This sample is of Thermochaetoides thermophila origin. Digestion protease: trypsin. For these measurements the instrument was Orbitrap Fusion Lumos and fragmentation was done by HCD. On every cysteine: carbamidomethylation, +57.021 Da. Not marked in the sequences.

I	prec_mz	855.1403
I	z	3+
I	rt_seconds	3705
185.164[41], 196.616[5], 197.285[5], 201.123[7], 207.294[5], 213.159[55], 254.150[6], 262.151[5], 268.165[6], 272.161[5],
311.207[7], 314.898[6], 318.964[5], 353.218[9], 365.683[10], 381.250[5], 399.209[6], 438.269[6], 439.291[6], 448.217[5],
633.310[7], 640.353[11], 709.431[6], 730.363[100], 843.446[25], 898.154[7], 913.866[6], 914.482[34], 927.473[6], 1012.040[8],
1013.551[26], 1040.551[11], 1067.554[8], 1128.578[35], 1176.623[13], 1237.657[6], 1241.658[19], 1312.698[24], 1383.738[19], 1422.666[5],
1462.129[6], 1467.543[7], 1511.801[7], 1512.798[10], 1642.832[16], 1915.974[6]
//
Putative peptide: LVLSAGPLGLMQAALDVALPYAHSR
Chance of being right: 99%
Mods: none | Chemical formula: C116H191N31O32S | Precursor mass error: -0.1 ppm | Bonds covered: 16 of 24 | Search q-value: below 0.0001 | Protein: Isovaleryl-CoA dehydrogenase-like protein (CTHT_0013310, G0S1E5) | Protein's organism: Chaetomium thermophilum | Measured neutral mass: 2562.399 Da
Marked peaks: 262.151 y2, 399.209 y3, 633.310 y5, 730.363 y6, 365.683 y6 2+, 843.446 y7, 914.482 y8, 1013.551 y9, 1128.578 y10, 1241.658 y11, 1312.698 y12, 1383.738 y13, 1511.801 y14, 1642.832 y15, 1012.040 y19 2+, 1040.551 y20 2+, 213.159 b2, 1067.554 y21-NH3 2+, 185.164 a2, 201.123 int LS, 254.150 int LSA-H2O, 268.165 int GPL, 272.161 int LSA, 381.250 int PLGL, 1512.798 y14 iso1